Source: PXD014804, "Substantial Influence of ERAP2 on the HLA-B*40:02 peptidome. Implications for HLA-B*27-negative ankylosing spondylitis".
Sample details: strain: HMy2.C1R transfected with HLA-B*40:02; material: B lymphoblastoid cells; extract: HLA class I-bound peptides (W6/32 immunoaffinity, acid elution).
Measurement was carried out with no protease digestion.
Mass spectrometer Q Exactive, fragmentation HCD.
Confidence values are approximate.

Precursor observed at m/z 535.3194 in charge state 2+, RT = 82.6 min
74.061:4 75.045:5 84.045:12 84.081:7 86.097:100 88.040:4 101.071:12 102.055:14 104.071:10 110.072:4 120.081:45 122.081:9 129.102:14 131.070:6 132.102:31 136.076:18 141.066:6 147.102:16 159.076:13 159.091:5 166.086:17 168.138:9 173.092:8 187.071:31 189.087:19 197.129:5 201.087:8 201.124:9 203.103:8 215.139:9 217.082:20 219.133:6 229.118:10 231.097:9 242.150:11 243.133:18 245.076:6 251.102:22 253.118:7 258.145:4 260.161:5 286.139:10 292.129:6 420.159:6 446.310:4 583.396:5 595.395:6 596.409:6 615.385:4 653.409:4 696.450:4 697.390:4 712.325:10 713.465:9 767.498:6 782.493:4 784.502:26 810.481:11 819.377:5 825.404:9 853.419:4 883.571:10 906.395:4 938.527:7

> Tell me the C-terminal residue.
Leucine or isoleucine, symbol L/I.

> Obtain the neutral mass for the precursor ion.
Taking the proton mass 1.00728 off the m/z and then multiplying by 2 gives 1068.624 Da.

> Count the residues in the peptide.
Number of residues: 10.

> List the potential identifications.
GEVAARLLQL
Probability: 0.90

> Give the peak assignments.
- imm L/I, 86.097
- y1, 132.102
- b2, 187.071
- y7, 784.502
- y2-NH3, 243.133
- imm E, 102.055
- a2, 159.076
- imm E-H2O, 84.045
- imm Q, 101.071
- y2-H2O, 242.150
- b8, 810.481
- b3, 286.139
- y8, 883.571
- y6, 713.465
- y2, 260.161
- a3, 258.145
- a8, 782.493

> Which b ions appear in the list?
b2, b3 and b8.

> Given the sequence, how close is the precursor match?
Theoretical m/z 535.3218; mass error -4.6 ppm.